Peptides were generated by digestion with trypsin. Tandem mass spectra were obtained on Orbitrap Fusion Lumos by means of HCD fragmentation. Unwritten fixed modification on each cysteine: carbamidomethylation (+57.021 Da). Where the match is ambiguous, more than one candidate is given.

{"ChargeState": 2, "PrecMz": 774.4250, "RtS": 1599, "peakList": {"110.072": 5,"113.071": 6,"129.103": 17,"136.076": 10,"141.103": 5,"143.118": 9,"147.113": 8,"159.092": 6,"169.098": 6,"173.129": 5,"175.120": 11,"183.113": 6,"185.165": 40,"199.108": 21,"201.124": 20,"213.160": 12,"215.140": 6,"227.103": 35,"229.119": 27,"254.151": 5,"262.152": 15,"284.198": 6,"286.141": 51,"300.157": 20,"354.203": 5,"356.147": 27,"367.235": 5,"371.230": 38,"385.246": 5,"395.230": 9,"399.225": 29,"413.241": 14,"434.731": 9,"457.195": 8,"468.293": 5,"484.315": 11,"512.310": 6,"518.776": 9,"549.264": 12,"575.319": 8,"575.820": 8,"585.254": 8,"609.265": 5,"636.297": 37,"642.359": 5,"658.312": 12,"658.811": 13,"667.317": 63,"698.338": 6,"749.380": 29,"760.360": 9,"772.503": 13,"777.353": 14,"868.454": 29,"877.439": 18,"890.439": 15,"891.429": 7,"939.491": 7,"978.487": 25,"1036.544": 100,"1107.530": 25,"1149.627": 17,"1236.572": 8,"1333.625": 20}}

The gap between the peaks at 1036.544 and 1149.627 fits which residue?
They sit 113.083 apart, and that matches leucine or isoleucine (L/I) (residue mass 113.084).

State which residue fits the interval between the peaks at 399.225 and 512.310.
The two peaks differ by 113.085; this matches leucine or isoleucine (L/I), residue mass 113.084.

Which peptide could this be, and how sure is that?
VEGILPAPESSHAIK
Estimated confidence: very strong, 99%

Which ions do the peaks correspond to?
mz,ion
147.113,y1
468.293,y4
642.359,y6
868.454,y8
434.731,y8^2
939.491,y9
1036.544,y10
518.776,y10^2
1149.627,y11
575.319,y11^2
229.119,b2
286.141,b3
399.225,b4
512.310,b5
129.103,y1-H2O
201.124,a2
371.230,a4
484.315,a5
284.198,int(GIL)
300.157,int(EGI)
413.241,int(EGIL)
609.265,int(PESSHA)
110.072,immonium H
575.820,y11^2+i
Probably co-isolated: VIPEETQLSSAESR, charge 2, m/z 773.39; its peaks: y1 175.120, b2 213.160, y2 262.152, y5 549.264, y6 636.297, y7 749.380, y8 877.439, y9 978.487, y10 1107.530, y11 1236.572, y12 1333.625